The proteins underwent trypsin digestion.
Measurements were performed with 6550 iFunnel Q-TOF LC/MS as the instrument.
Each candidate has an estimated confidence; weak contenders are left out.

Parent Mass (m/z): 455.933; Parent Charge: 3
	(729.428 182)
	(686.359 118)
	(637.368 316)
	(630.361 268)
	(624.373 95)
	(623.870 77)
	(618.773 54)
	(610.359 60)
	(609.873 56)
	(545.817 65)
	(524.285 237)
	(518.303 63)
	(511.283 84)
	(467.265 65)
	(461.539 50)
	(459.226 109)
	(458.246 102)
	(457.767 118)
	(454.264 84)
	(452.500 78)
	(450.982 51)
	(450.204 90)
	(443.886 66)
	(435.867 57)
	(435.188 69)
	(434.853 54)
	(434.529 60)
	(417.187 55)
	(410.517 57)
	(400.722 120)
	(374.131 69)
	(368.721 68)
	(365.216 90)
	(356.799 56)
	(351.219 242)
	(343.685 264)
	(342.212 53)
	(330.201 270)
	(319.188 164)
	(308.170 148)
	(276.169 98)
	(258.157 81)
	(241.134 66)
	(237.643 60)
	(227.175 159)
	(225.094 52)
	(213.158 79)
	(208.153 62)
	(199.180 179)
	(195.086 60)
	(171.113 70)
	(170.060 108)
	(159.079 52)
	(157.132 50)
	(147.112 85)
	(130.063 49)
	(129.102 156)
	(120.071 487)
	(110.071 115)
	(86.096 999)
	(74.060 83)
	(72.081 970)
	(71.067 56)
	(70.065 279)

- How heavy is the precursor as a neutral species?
  The neutral mass is 1364.777 Da, from (m/z − 1.00728) × 3.

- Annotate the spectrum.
  330.201 [y(3)]; 467.265 [y(4)]; 524.285 [y(5)]; 637.368 [y(6)]; 319.188 [y(6)^2]; 368.721 [y(7)^2]; 545.817 [y(11)^2]; 609.873 [y(12)^2]; 276.169 [b(2)]; 630.361 [b(6)]; 729.428 [b(7)]; 365.216 [b(7)^2]; 623.870 [b(12)^2]; 258.157 [b(2)-H2O]; 171.113 [internal-IG]; 195.086 [internal-GH]; 213.158 [internal-VI]; 308.170 [internal-IGH]; 454.264 [internal-PSGVI]; 70.065 [Imm-P]; 72.081 [Imm-V]; 74.060 [Imm-T]; 86.096 [Imm-L/I]; 110.071 [Imm-H]; 71.067 [Imm-P isotope]; 624.373 [b(12)^2 isotope]

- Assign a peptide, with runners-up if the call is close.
  FKLPSGVIGHPIT, secure

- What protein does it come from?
  Methanol dehydrogenase, large subunit (mxaF, G4SV13), residues 532 to 544.

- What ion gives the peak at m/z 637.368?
  The peak at m/z 637.368 comes from y(6), that is, the last 6 residues (IGHPIT), charge 1+.

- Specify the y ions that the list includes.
  y3, y4, y5, y6, y7, y11 and y12.